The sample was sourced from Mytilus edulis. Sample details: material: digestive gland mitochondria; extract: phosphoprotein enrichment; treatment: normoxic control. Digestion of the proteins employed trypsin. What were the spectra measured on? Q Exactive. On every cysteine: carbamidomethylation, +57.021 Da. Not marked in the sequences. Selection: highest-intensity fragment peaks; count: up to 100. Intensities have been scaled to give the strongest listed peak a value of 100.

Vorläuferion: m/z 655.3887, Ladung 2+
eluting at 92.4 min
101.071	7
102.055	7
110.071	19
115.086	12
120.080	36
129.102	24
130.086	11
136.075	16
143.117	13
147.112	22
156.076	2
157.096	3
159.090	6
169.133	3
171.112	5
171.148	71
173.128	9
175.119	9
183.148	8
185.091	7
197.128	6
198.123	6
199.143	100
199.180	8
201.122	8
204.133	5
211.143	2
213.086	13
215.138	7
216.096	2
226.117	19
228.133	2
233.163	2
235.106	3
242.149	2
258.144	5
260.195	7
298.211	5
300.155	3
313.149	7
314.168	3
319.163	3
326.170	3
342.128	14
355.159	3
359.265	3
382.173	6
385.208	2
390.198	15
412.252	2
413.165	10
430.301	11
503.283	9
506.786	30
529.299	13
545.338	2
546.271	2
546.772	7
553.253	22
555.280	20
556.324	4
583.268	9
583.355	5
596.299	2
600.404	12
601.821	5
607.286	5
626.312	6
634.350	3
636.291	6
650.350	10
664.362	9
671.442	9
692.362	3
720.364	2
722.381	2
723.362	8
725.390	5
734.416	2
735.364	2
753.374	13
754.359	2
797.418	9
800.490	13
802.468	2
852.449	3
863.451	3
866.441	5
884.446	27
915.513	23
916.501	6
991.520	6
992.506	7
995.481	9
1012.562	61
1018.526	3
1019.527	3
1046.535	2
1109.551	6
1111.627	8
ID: VVVPDEAGLAVLK - confident, 99%
Elemental formula: C60H104N14O18; Theoretical neutral mass: 1308.7653 Da; Share of listed intensity explained: 46%; Bond coverage: 10 of 12; Neutral mass: 1308.763 Da; Order taken from the database: G8-L9
Fragment matches: immonium E 102.055, y1-18 129.102, y1-17 130.086, y1 147.112, a2 171.148, b2 199.143, int AGL 242.149, y2 260.195, b3 298.211, int PDE 342.128, y3 359.265, int PDEA 413.165, y4 430.301, y10(2+) 506.786, y11(2+) 556.324, int PDEAGL 583.268, y6 600.404, y7 671.442, b7-18 692.362, y8 800.490, y9 915.513, y10 1012.562, y11 1111.627